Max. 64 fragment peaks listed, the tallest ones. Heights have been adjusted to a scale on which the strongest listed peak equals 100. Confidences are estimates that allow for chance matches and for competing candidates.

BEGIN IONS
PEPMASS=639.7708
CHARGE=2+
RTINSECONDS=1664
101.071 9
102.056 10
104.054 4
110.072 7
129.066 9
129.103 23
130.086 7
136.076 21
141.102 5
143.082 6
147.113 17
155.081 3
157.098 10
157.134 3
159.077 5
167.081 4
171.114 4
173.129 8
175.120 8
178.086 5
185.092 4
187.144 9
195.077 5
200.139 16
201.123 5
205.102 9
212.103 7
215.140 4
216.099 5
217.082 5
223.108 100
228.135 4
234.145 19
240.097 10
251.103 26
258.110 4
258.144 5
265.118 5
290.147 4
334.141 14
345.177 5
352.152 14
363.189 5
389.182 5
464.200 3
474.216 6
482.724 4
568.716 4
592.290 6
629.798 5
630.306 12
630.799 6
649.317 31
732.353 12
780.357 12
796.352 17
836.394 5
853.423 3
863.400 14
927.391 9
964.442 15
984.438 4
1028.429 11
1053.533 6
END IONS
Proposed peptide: SYTMM(+15.99)GTQESK (possible, 60%); alternatively SYTM(+15.99)MGTQESK (unlikely, 35%)
Fragment annotation (best match): 147.11 -> y1, 234.15 -> y2, 363.19 -> y3, 592.29 -> y5, 649.32 -> y6, 796.35 -> y7, 927.39 -> y8, 464.20 -> y8^2+, 251.10 -> b2, 352.15 -> b3, 129.10 -> y1-H2O, 130.09 -> y1-NH3, 345.18 -> y3-H2O, 474.22 -> y4-NH3, 732.35 -> y7-CH4SO, 863.40 -> y8-CH4SO, 964.44 -> y9-CH4SO, 334.14 -> b3-H2O, 223.11 -> a2, 159.08 -> internal GT, 217.08 -> internal ES, 240.10 -> internal QE-H2O, 258.11 -> internal QE, 265.12 -> internal YT, 101.07 -> Q immonium, 102.06 -> E immonium, 104.05 -> M immonium, 136.08 -> Y immonium

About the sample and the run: The sample derives from Drosophila melanogaster. Cleaved with trypsin. Setup: Q Exactive, HCD.